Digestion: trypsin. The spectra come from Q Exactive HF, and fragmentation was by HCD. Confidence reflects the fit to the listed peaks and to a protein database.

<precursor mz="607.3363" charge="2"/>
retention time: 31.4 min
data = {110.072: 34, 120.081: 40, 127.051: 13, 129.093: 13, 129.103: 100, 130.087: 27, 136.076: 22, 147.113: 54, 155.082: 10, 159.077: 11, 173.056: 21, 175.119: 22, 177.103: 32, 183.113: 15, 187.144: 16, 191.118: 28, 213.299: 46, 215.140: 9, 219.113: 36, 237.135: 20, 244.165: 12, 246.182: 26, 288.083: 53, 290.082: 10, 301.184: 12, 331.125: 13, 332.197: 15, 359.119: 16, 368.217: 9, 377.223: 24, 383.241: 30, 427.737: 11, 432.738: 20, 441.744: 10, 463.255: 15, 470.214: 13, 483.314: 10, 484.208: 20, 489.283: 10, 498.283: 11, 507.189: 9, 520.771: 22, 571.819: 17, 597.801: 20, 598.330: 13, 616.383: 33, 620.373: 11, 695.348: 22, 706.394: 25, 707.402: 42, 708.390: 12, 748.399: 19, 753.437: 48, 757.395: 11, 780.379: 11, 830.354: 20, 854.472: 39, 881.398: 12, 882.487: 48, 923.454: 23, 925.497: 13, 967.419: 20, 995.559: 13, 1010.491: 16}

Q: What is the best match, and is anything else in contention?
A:
- AFIEHTVLQR [firm]

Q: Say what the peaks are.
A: 110.072: imm(H), 120.081: imm(F), 175.119: y1, 191.118: a2, 219.113: b2, 332.197: b3, 368.217: y6-H2O^2, 377.223: y6^2, 432.738: y7-H2O^2, 441.744: y7^2, 489.283: y8-H2O^2, 498.283: y8^2, 571.819: y9^2, 598.330: parent-H2O^2, 616.383: y5, 753.437: y6, 882.487: y7, 995.559: y8

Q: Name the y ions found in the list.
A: y1, y5, y6, y7, y8 and y9.

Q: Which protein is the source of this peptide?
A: Acyl-coenzyme A oxidase (acox3, A0A8M1PGE7), residues 569 to 578.

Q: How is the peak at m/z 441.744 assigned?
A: The peak at m/z 441.744 belongs to y7^2, i.e. the last 7 residues (EHTVLQR), charge 2+.